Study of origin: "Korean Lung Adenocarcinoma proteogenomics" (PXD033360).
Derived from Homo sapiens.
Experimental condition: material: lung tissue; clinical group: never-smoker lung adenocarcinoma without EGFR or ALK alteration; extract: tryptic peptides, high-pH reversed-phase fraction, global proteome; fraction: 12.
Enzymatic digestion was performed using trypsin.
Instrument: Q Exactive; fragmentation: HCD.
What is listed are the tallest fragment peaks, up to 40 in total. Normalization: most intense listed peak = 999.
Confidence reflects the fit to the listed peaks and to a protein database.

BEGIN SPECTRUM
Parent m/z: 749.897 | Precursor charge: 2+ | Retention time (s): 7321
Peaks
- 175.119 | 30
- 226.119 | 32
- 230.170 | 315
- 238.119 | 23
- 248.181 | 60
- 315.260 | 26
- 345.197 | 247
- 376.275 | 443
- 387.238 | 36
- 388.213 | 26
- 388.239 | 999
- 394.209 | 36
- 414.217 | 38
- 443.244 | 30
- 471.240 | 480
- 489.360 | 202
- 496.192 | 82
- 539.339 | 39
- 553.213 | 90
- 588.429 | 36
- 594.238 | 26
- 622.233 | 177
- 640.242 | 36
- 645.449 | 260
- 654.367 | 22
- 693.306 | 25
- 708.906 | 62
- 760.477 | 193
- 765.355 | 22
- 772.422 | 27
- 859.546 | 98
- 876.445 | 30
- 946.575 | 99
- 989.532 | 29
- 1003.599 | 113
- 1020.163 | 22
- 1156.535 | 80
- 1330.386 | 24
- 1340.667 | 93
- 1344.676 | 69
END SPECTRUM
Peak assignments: y1 at 376.275; y2 at 489.360; y3 at 588.429; y4 at 645.449; y5 at 760.477; y6 at 859.546; y7 at 946.575; y8 at 1003.599; b1 at 345.197; b2 at 496.192; b3 at 553.213; b4 at 640.242; b4-18 at 622.233; intact tag at 230.170
Best match: (+229.16)-DC(+47.98)GSVDGVIK(+229.16)
Reliability: fairly high
Mods: a TMT 6/10/11-plex tag on the N-terminus, trioxidation on C2 and a TMT 6/10/11-plex tag on K10; Elemental formula: C56[13C]8H109N13[15N]2O23S; Calculated monoisotopic mass: 1497.7751 Da; Matched intensity: 50%; Cleavages seen: 9 of 9; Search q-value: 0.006; Protein match: NPC intracellular cholesterol transporter 2 (NPC2, P61916)